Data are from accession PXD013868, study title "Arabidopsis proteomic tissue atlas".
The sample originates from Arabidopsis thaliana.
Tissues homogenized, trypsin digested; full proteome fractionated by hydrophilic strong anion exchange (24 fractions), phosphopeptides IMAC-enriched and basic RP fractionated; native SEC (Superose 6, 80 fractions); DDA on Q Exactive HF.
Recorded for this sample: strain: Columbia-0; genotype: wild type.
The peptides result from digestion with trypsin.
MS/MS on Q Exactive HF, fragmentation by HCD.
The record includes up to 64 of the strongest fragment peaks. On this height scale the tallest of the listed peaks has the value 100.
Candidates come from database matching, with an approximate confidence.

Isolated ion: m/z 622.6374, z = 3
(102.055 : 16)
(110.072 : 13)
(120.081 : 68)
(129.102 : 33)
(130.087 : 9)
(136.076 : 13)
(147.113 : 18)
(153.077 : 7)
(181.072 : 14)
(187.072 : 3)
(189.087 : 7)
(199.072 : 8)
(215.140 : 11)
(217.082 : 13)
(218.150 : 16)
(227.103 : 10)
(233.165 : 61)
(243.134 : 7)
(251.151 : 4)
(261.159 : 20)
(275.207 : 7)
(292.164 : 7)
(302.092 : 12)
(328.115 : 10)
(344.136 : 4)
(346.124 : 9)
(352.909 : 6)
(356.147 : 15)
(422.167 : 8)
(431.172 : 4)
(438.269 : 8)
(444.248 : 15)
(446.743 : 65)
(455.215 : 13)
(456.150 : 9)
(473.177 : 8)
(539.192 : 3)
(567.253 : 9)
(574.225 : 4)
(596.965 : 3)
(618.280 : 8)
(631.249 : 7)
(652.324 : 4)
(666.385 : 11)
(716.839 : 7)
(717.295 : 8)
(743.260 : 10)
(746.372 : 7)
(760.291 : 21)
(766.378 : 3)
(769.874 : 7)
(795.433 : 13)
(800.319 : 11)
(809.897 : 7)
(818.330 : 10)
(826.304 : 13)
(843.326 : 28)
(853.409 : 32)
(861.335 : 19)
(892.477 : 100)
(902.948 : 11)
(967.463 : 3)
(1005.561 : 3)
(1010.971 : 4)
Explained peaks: y1 +K at 147.113, y2 +K at 275.207, y3 +Y at 438.269, y5 +EV at 666.385, y6 +E at 795.433, y7 +P at 892.477, y7 2+ at 446.743, y8 +L at 1005.561, b1 +[Carbamyl]-H at 181.072, b2 +Y at 344.136, b3 +E at 473.177, b4 +T at 574.225, b5 +G at 631.249, b6 +E at 760.291, b7 +T at 861.335, b7 2+ at 431.172, y1-H2O at 129.102, y1-NH3 at 130.087, b7-H2O at 843.326, b7-H2O 2+ at 422.167, a1 at 153.077, internal GE at 187.072, internal TL at 215.140, internal PE at 227.103, internal YK at 292.164, internal PEE at 356.147, internal PEEV at 455.215, internal PEEVY at 618.280, internal PEEVYK at 746.372, immonium E at 102.055, immonium H at 110.072, immonium Y at 136.076
Proposed peptide: [Carbamyl]-HYETGETLPEEVYKK (good)
Theoretical neutral mass: 1864.8843 Da